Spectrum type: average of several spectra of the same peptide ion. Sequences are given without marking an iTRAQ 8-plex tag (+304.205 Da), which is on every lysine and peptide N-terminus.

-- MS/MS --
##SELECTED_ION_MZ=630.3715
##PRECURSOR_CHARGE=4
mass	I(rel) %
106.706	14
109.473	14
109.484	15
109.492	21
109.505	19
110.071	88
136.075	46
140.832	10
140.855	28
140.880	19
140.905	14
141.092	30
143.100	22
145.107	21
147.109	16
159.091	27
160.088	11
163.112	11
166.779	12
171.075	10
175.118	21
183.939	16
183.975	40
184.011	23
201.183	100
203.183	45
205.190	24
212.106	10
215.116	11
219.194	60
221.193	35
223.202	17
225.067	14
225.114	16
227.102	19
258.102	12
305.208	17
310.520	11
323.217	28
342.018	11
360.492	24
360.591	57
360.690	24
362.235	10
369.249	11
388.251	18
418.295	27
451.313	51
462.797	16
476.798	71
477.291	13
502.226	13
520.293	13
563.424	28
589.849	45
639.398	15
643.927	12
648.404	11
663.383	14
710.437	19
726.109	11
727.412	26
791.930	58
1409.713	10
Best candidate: TNKPQ(+0.98)FQEIIASTK (prob. 0.90); alternatively TN(+0.98)KPQFQEIIASTK (prob. 0.10)
Too few site-determining ions to place the modification firmly.
PTMs: deamidation on Q5 | Formula: C92[13C]21H188N27[15N]3O33 | Source protein: ATP synthase subunit alpha, chloroplastic (atpA, P56757) | Protein positions: 467-480
Marked peaks (best match):
y1	451.313
y3	639.398
y4	710.437
b2	520.293
b3++	476.798
b5++	589.849
b6++	663.383
b7++	727.412
b8++	791.930
cleaved tag	305.208

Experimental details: Species: Arabidopsis thaliana. Dissociation method: HCD.